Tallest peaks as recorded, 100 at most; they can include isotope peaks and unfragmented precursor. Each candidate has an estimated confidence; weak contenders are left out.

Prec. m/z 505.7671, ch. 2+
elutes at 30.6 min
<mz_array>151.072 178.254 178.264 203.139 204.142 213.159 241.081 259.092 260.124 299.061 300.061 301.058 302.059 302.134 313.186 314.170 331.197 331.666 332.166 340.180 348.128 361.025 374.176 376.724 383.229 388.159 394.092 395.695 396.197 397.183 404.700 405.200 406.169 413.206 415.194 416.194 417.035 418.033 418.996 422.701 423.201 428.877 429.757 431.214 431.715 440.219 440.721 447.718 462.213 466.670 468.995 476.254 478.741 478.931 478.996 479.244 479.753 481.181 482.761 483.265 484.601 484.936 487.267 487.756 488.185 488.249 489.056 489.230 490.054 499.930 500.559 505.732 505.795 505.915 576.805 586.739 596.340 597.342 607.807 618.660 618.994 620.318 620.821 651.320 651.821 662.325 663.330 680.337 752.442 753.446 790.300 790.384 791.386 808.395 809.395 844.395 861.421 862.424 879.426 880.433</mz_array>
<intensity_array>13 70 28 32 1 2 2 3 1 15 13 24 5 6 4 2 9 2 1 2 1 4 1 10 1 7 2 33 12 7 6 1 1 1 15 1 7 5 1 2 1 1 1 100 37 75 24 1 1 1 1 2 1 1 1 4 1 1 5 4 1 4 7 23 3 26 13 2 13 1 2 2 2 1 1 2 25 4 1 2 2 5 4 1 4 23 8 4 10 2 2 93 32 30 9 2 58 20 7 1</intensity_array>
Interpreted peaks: y2 = 203.139; y3 = 331.197; y6 = 596.340; y7 = 752.442; y7^2+ = 376.724; b2 = 259.092; b3 = 415.194; b6 = 680.337; b7 = 808.395; b7^2+ = 404.700; b8 = 879.426; b8^2+ = 440.219; y3-18 = 313.186; y3-17 = 314.170; b2-18 = 241.081; b3-18 = 397.183; b6-18 = 662.325; b6-18^2+ = 331.666; b7-18 = 790.384; b7-18^2+ = 395.695; b8-18 = 861.421; b8-18^2+ = 431.214; y2 13C = 204.142; b6-18^2+ 13C = 332.166; b7-18^2+ 13C = 396.197; b7^2+ 13C = 405.200; b3 13C = 416.194; b8-18^2+ 13C = 431.715; b8^2+ 13C = 440.721; y6 13C = 597.342; b6-18 13C = 663.330; y7 13C = 753.446; b7-18 13C = 791.386; b7 13C = 809.395; b8-18 13C = 862.424; b8 13C = 880.433
Peptide: EERPPAQAL
Conf.: almost certain
Modifications: none
Precursor error: +0.4 ppm
Source protein: Microtubule-associated protein 4 (MAP4, P27816)
Species: Homo sapiens
Neutral mass: 1009.520 Da
Order not shown by the fragments: P4-A6

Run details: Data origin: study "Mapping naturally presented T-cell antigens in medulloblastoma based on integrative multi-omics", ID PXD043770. Sample species: Homo sapiens. Sample conditions: material: brain tumor tissue; clinical group: medulloblastoma; extract: HLA class I immunoprecipitation (W6/32). The spectra come from peptides that were not subjected to protease digestion. The instrument in this experiment was Orbitrap Fusion Lumos; ions were fragmented by CID.